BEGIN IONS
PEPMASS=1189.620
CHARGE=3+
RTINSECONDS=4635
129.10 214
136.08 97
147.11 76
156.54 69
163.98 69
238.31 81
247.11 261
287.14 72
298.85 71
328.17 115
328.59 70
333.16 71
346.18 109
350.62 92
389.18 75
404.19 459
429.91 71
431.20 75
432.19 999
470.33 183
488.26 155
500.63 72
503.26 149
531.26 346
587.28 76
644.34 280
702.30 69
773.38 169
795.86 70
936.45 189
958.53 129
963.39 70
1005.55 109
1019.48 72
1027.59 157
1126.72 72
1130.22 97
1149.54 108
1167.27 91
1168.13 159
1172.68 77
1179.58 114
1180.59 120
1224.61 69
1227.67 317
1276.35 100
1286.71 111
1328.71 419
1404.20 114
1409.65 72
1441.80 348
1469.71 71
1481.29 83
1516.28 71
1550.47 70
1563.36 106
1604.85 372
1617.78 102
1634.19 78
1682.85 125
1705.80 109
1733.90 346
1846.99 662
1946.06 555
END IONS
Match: NYAERVGAGAPVYMAAVLEYLTAEILELAGNAAR (90%)
Matched intensity: 32% | Bonds covered: 9 of 33
Ions assigned:
136.08 Imm-Y
488.26 y5
1027.59 y10
1227.67 y12
1328.71 y13
1441.80 y14
1604.85 y15
1733.90 y16
1846.99 y17
1946.06 y18

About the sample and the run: This one is from Homo sapiens. Conditions of this sample: clinical group: histologically normal; time: adult; material: natural killer cells; extract: basic reversed-phase peptide fractionation; method: basic reversed-phase fractionation, LTQ Orbitrap Elite; fraction: 02. The peptide ions were fragmented by HCD.